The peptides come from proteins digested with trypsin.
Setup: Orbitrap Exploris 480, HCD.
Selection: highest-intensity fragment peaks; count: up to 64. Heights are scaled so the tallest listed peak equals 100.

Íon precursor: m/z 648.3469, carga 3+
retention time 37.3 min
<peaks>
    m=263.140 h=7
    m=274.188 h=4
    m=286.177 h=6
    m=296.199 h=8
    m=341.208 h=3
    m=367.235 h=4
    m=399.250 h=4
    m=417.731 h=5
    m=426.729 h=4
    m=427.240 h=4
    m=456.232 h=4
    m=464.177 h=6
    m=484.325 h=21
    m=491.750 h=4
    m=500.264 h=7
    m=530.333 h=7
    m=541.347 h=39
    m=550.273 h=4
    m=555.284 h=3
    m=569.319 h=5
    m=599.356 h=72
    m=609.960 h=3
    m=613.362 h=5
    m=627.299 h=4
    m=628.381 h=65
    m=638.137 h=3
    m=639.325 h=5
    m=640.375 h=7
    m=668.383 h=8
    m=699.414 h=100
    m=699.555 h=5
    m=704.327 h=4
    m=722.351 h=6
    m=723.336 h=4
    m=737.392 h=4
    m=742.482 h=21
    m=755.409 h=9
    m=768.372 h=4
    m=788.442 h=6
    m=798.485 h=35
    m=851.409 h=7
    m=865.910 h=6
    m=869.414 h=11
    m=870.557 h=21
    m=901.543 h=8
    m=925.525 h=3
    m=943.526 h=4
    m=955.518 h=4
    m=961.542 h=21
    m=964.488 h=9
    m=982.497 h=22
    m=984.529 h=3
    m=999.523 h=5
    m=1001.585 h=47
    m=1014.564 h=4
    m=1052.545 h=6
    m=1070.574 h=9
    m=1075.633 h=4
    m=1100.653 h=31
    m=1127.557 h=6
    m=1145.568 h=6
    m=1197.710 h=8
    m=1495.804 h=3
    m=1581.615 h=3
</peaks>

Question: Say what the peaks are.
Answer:
263.140  YV internal
274.188  y_2
286.177  b_3
341.208  y_7-H2O 2+
367.235  GPLV internal
484.325  y_4
541.347  y_5
628.381  y_6
699.414  y_7
704.327  b_7-H2O
798.485  y_8
869.414  b_8
943.526  y_9-H2O
961.542  y_9
964.488  b_9-H2O
982.497  b_9
1127.557  b_10-H2O
1145.568  b_10

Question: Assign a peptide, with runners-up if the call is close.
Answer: TLAESYGFLYVASGPLVR (confidence 99%)

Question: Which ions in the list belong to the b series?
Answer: b3, b8, b9 and b10.